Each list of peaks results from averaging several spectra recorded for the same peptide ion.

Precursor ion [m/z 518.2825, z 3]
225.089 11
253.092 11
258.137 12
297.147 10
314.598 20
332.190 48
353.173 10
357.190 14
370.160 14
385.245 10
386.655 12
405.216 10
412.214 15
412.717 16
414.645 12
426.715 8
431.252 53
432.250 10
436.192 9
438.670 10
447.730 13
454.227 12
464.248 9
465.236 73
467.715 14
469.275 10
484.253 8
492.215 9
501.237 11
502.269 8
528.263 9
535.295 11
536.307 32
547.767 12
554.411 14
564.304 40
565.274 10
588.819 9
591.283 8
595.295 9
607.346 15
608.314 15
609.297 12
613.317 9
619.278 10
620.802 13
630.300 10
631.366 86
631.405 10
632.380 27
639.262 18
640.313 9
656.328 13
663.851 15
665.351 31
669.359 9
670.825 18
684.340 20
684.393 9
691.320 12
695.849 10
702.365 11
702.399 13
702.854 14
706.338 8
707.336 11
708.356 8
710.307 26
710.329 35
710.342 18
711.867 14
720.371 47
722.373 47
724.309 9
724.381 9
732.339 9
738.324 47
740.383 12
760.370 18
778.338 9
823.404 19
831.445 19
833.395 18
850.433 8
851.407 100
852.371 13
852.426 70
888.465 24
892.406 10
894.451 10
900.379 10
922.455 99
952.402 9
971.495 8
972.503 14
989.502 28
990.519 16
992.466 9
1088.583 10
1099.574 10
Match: IVDHVTGEALSVGQK (0.99)
Elemental formula: C67H113N19O23
Intensity explained: 50%
Backbone bonds with an ion: 11 of 14
Assigned peaks: int(DH) = 253.092, y2-NH3 = 258.137, y3 = 332.190, y4 = 431.252, y4 13C = 432.250, b4 = 465.236, a5 = 536.307, b5 = 564.304, y12 2+ = 613.317, y6 = 631.366, y6 13C = 632.380, b6 = 665.351, y13 2+ = 670.825, y7-H2O = 684.393, y7 = 702.399, y14-NH3 2+ = 711.867, y14 2+ = 720.371, b7 = 722.373, a8 = 823.404, y8 = 831.445, b8-H2O = 833.395, b8 = 851.407, y9 = 888.465, a9 = 894.451, b9 = 922.455, y10-H2O = 971.495, y10-NH3 = 972.503, y10 = 989.502, y10 13C = 990.519, y11 = 1088.583

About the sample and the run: Origin (species): Zea mays. Tandem mass spectra were obtained by CID.